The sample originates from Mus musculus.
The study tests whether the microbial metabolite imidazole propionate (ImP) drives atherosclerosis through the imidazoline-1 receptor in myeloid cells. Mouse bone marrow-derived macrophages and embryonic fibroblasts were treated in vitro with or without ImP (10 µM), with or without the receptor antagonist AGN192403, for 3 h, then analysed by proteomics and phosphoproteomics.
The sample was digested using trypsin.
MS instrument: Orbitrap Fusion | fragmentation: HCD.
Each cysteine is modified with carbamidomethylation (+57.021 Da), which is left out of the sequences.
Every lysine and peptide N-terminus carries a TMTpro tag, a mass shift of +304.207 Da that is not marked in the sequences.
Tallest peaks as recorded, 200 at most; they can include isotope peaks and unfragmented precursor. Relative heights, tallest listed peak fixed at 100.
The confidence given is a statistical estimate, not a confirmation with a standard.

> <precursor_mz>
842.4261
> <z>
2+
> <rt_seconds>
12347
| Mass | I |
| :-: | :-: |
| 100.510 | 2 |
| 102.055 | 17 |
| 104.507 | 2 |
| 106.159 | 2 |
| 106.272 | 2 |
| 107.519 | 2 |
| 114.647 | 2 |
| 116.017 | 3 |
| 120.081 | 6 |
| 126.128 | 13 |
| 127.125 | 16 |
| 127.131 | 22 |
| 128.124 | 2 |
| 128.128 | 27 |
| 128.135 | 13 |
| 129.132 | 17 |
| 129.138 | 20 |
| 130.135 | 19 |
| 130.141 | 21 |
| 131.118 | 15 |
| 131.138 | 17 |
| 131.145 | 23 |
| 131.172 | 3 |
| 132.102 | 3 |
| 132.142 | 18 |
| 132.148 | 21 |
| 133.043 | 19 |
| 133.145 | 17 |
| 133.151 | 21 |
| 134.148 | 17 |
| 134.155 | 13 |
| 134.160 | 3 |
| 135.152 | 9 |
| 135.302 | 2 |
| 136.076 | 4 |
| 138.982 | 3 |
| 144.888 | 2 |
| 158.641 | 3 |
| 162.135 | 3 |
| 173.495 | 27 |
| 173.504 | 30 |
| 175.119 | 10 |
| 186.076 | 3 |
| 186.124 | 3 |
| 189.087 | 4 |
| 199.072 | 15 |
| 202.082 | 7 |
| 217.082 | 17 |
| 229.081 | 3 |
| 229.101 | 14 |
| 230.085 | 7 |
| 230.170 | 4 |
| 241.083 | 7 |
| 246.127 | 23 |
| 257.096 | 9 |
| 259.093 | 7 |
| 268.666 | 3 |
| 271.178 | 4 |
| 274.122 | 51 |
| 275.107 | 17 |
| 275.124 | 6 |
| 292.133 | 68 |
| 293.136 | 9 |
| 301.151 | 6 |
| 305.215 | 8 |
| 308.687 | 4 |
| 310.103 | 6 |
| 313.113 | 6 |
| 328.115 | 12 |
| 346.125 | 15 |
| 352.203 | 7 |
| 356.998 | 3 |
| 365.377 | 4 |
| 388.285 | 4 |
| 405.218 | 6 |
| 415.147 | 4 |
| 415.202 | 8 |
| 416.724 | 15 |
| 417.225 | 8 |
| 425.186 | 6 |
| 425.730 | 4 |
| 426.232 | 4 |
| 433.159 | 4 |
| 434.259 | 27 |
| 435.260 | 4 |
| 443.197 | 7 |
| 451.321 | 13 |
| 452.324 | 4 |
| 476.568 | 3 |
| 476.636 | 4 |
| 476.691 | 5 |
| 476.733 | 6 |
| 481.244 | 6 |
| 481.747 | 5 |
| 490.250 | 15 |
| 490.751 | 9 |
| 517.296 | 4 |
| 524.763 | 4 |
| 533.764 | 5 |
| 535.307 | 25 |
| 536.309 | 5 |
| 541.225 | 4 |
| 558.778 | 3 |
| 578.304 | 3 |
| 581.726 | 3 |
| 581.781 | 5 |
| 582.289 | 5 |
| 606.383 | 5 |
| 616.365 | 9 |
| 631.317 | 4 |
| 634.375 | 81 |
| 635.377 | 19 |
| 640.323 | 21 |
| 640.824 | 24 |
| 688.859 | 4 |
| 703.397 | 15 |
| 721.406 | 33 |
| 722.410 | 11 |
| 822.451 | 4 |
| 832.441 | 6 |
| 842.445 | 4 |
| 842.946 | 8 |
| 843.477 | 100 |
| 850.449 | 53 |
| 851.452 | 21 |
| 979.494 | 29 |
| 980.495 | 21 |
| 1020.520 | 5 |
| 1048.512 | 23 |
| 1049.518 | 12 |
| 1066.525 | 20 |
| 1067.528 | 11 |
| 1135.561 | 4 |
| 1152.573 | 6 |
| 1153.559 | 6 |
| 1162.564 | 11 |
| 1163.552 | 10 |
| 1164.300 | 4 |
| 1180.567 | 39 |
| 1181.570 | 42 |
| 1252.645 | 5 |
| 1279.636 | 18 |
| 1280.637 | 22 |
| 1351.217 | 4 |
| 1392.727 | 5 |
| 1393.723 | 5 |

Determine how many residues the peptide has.
Residue count: 12.

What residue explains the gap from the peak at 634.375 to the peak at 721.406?
The distance between the peaks is 87.031, which fits the residue mass of serine (S), 87.032.

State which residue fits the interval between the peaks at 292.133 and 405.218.
The separation is 113.085, consistent with leucine or isoleucine (L/I) at residue mass 113.084.

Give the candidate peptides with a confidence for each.
* ETVSEESNVLCL [99%]

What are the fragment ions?
634.375 is b3, 292.133 is y2, 850.449 is b5, 274.122 is y2-H2O, 1181.570 is b8 M+1, 1180.567 is b8, 721.406 is b4, 979.494 is b6, 128.128 is reporter, 434.259 is b1, 535.307 is b2, 1048.512 is b7-H2O, 131.145 is reporter, 1280.637 is b9 M+1, 127.131 is reporter, 851.452 is b5 M+1, 132.148 is reporter, 133.151 is reporter, 130.141 is reporter, 980.495 is b6 M+1, 129.138 is reporter, 1066.525 is b7, 635.377 is b3 M+1, 133.043 is Imm-C(cam), 130.135 is reporter, 132.142 is reporter, 1279.636 is b9, 217.082 is SE internal, 131.138 is reporter, 133.145 is reporter, 129.132 is reporter, 102.055 is Imm-E, 134.148 is reporter, 127.125 is reporter, 346.125 is SEE internal, 199.072 is SE-H2O internal, 703.397 is b4-H2O, 126.128 is reporter, 128.135 is reporter, 134.155 is reporter, 1049.518 is b7-H2O M+1, 328.115 is SEE-H2O internal, 722.410 is b4 M+1, 1067.528 is b7 M+1, 1162.564 is b8-H2O, 1163.552 is b8-NH3, 135.152 is reporter, 616.365 is b3-H2O, 293.136 is y2 M+1, 305.215 is whole tag, 202.082 is SN internal, 241.083 is EE-H2O internal, 259.093 is EE internal, 275.124 is y2-H2O M+1, 1152.573 is a8, 301.151 is SNV internal, 405.218 is y3, 832.441 is b5-H2O, 536.309 is b2 M+1, 1393.723 is b10 M+1, 1392.727 is b10, 606.383 is a3, 822.451 is a5, 433.159 is SEES internal, 435.260 is b1 M+1, 189.087 is SE-CO internal, 517.296 is b2-H2O, 134.160 is reporter, 128.124 is reporter